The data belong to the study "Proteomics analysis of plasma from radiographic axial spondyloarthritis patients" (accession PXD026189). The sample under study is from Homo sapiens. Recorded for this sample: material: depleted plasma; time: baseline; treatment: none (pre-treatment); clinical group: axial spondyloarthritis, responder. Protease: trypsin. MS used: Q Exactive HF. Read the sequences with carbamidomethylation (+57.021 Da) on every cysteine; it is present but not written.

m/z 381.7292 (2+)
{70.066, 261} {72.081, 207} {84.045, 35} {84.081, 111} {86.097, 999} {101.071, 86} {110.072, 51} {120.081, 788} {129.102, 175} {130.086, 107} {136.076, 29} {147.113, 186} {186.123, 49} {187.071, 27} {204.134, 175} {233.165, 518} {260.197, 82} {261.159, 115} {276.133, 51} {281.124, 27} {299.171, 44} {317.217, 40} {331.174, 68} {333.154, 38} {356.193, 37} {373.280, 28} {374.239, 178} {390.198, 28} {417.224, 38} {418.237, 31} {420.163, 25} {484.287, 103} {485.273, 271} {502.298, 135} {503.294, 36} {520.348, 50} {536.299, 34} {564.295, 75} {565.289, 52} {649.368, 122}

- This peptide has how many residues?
  It has 7 residues.

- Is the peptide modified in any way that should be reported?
  No, nothing to report.

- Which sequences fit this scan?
  LFQGLGK
Conf.: 0.99

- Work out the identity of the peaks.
  imm(L/I) = 86.097, imm(F) = 120.081, a2 = 233.165, y5-NH3 = 485.273, y1 = 147.113, y4 = 374.239, y1-H2O = 129.102, y2 = 204.134, y5 = 502.298, y6 = 649.368, b2 = 261.159, imm(K-NH3) = 84.081, y1-NH3 = 130.086, imm(Q) = 101.071, int(FQ) = 276.133, y2-H2O = 186.123, int(QGL) = 299.171, y3 = 317.217, int(FQG) = 333.154, int(QGLG) = 356.193, imm(Q-NH3) = 84.045

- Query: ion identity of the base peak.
  m/z 86.097 is identified as imm(L/I), representing the immonium ion of leucine or isoleucine.

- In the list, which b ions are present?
  b2.

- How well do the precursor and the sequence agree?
  Using the theoretical m/z of 381.7291, one obtains an error of +0.4 ppm.